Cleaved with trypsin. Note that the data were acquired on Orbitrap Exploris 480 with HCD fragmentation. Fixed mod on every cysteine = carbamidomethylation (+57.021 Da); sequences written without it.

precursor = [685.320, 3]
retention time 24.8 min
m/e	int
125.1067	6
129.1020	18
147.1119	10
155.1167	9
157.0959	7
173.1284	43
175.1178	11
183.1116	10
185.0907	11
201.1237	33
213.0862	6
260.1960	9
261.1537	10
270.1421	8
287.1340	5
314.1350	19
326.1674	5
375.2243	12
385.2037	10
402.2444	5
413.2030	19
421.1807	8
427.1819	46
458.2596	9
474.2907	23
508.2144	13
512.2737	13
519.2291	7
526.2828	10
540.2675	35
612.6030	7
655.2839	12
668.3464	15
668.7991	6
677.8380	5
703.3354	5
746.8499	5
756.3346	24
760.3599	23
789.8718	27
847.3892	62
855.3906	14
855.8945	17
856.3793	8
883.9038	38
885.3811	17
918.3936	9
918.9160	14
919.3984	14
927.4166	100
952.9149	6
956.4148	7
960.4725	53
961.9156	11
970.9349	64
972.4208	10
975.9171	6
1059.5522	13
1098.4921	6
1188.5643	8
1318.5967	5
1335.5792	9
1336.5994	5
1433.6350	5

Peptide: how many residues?
19 residues long.

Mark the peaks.
- 129.1020: y1-H2O
- 147.1119: y1
- 173.1284: a2
- 183.1116: b2-H2O
- 201.1237: b2
- 261.1537: y2
- 270.1421: b3-H2O
- 421.1807: y3
- 508.2144: y4
- 655.2839: y5
- 756.3346: y6
- 789.8718: y14²⁺
- 855.3906: y15²⁺
- 855.8945: y15²⁺ M+1
- 883.9038: y16²⁺
- 885.3811: y7
- 918.9160: y17-NH3²⁺
- 927.4166: y17²⁺
- 956.4148: y8
- 961.9156: y18-H2O²⁺
- 970.9349: y18²⁺
- 1318.5967: y12-NH3
- 1335.5792: y12

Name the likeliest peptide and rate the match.
1. LSSGMSRPPANAETFSCNK (0.99)

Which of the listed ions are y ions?
y1, y2, y3, y4, y5, y6, y7, y8, y12, y14, y15, y16, y17 and y18.

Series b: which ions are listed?
b2.

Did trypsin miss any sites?
No.

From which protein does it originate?
Structural maintenance of chromosomes flexible hinge domain-containing protein 1 (Smchd1, Q6P5D8), residues 1418 to 1436.